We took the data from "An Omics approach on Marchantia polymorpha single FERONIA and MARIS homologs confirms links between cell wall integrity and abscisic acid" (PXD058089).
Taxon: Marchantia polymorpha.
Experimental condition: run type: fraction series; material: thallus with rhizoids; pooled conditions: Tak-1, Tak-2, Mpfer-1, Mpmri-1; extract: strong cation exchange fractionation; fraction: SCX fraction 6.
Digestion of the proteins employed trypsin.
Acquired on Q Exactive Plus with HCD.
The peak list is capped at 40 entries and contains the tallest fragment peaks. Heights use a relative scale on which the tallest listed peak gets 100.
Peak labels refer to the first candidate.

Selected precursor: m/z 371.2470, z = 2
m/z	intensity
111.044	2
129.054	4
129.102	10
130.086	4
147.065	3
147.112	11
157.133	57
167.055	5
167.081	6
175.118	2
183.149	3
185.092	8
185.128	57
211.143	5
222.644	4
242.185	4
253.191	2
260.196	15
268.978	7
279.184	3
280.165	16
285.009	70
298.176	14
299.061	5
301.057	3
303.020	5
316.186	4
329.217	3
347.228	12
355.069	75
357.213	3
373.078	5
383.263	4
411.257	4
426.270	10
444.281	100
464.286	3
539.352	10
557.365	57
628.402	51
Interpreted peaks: y1+ (147.112), y2+ (260.196), y3+ (347.228), y4+ (444.281), y4++ (222.644), y5+ (557.365), y5++ (279.184), y6+ (628.402), b2+ (185.128), y1-H2O+ (129.102), y1-NH3+ (130.086), y2-H2O+ (242.185), y3-H2O+ (329.217), y4-H2O+ (426.270), y5-H2O+ (539.352), b5-H2O+ (464.286), a2+ (157.133), internal-PS-H2O (167.081), internal-IP-CO (183.149), internal-PS (185.092), internal-IP (211.143), internal-IPS-H2O (280.165), internal-IPS (298.176), internal-IPSI (411.257)
Potential peptides:
1) LAIPSIK [50%]
2) LALPSLK [50%]
Neutral mass: 740.479 Da